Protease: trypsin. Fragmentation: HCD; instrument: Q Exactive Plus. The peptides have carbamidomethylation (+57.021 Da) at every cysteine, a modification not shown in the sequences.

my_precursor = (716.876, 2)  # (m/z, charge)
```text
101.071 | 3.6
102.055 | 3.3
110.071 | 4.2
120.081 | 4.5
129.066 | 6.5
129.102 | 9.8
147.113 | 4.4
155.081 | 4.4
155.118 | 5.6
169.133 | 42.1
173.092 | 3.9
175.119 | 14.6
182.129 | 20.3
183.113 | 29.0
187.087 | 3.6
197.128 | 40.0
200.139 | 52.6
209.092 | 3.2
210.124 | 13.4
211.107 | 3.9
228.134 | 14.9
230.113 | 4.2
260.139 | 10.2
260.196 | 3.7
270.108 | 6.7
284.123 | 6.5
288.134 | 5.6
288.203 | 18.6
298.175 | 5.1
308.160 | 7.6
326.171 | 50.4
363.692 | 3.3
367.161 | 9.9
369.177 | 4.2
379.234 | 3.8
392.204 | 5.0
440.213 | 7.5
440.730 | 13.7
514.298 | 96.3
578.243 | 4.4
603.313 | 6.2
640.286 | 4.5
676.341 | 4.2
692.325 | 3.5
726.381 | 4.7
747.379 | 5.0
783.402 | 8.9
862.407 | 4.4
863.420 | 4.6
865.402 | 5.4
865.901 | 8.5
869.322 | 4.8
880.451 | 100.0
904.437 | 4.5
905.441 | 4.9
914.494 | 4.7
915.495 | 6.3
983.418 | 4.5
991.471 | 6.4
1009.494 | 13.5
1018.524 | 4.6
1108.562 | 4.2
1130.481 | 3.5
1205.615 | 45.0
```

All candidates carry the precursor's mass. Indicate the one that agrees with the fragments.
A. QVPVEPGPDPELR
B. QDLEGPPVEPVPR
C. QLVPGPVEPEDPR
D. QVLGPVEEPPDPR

Answer: A, QVPVEPGPDPELR. Count the b and y ions that match: 14 for A, 2 for B, 1 for C and 4 for D.

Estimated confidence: confident
Explained peaks:
a1: 101.07
imm. E: 102.06
internal-PG: 155.08
internal-VP-CO: 169.13
y1: 175.12
internal-VP: 197.13
a2: 200.14
b2-H2O: 210.12
b2-NH3: 211.11
b2: 228.13
internal-GPD: 270.11
internal-EPG: 284.12
y2: 288.20
b3-NH3: 308.16
internal-PVE: 326.17
y6++: 363.69
internal-PGPD: 367.16
y7++: 392.20
y8++: 440.73
y4: 514.30
y11++: 603.31
y6: 726.38
y7: 783.40
y8-NH3: 863.42
y8: 880.45
y9: 1009.49
y10: 1108.56
y11: 1205.62